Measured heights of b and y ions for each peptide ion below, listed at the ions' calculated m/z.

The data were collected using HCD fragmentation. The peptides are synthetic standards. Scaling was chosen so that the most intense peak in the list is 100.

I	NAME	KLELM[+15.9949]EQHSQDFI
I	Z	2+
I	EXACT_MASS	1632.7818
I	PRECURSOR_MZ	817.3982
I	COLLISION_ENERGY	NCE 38
         mz  height (%)  annotation
-----------------------------------
   132.1019          25          y1
   242.1863          87          b2
   279.1703          76          y2
   371.2289         100          b3
   484.3130          37          b4
   513.2579          36        b8++
   556.7739          34        b9++
   631.3484          13          b5
   678.3167          81       b11++
   746.3468          66          y6
   760.3909          38          b6
   888.4495          46          b7
  1025.5084          21          b8
  1112.5405          14          b9

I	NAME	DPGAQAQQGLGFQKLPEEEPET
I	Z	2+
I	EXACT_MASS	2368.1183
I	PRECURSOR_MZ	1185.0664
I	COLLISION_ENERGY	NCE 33
         mz  height (%)  annotation
-----------------------------------
   213.0870          17          b2
   249.1081           7          y2
   270.1085          22          b3
   341.1456          31          b4
   346.1609         100          y3
   469.2041          32          b5
   475.2035           5          y4
   540.2413          37          b6
   668.2998          23          b7
   770.3994           2       b15++
   796.3584          16          b8
   830.3414          38          y7
   853.3799          10          b9
   943.4255           7          y8
   966.4639          17         b10
  1023.4854           4         b11
  1071.5204          12          y9
  1170.5538           6         b12
  1403.6689           4         y12
  1539.7914           4         b15

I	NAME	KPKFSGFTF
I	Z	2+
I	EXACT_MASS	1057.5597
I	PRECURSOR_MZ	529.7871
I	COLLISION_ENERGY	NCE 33
         mz  height (%)  annotation
-----------------------------------
   166.0863         100          y1
   226.1550          21          b2
   267.1339          71          y2
   354.2500           4          b3
   396.7238           5        b7++
   447.2476          12        b8++
   501.3184           6          b4
   558.2559           2          y5
   588.3504           6          b5
   645.3719          15          b6
   792.4403          83          b7
   833.4192           6          y7
   893.4880          44          b8
   930.4720          28          y8

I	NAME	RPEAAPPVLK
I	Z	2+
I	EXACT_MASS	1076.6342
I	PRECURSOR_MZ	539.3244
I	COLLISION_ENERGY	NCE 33
         mz  height (%)  annotation
-----------------------------------
   147.1128          68          y1
   254.1611           6          b2
   260.1969          62          y2
   263.1426           4        b5++
   311.6690         100        b6++
   360.1954          45        b7++
   383.2037           5          b3
   409.7296           7        b8++
   454.2408           3          b4
   456.3181           4          y4
   466.2716           2        b9++
   525.2780          50          b5
   553.3708          11          y5
   622.3307          11          b6
   818.4519          73          b8
   931.5359          32          b9

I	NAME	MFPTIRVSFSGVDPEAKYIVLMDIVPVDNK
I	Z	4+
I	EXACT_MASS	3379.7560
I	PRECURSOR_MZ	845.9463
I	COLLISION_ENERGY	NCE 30
         mz  height (%)  annotation
-----------------------------------
   147.1128           6          y1
   261.1557          12          y2
   279.1162          15          b2
   286.6556           5        y5++
   376.1827           5          y3
   572.3038          71          y5
   572.3076          71       y10++
   661.8499           3       b12++
   671.3723          22          y6
   784.4564           9          y7
   845.4702         100          b7
   899.4833          15          y8
   931.9771           4       b17++
   972.5292           8       y17++
  1013.5088           5       b18++
  1030.5238          11          y9
  1034.8896          10      y28+++
  1070.0508           6       b19++
  1119.5850           9       b20++
  1176.1271           4       b21++
  1299.1608          10       b23++
  1437.7195           7         b13